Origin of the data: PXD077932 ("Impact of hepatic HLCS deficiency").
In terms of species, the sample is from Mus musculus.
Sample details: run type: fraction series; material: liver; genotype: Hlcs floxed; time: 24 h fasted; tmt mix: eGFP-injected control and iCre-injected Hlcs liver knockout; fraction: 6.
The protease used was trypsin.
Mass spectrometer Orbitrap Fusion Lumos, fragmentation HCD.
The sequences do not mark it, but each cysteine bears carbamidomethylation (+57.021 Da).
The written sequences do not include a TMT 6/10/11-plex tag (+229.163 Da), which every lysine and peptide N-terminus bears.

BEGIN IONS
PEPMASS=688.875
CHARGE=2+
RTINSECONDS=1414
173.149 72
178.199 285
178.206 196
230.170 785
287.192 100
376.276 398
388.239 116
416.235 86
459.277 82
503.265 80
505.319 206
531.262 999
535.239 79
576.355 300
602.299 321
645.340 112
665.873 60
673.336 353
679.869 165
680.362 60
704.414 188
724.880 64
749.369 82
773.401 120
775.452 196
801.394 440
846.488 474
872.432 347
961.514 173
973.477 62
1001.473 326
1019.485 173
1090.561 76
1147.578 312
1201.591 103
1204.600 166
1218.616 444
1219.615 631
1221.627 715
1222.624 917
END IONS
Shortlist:
- GEDAAQAEK, probability 99%
Molecular formula: C52[13C]8H99N13[15N]2O21
Monoisotopic mass: 1375.7349 Da
Bonds covered: 8 of 8
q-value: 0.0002
From protein: Caveolae-associated protein 2 (Cavin2, Q63918)
Protein's organism: Mus musculus
Neutral mass: 1375.735 Da
Residues the ladder does not order: none
Assigned peaks: 230.170 whole tag | 287.192 b1+ | 376.276 y1+ | 388.239 a2+ | 416.235 b2+ | 503.265 a3+ | 505.319 y2+ | 531.262 b3+ | 576.355 y3+ | 602.299 b4+ | 645.340 a5+ | 673.336 b5+ | 679.869 parent-H2O++ | 680.362 parent-NH3++ | 704.414 y4+ | 773.401 a6+ | 775.452 y5+ | 801.394 b6+ | 846.488 y6+ | 872.432 b7+ | 961.514 y7+ | 973.477 a8+ | 1001.473 b8+ | 1090.561 y8+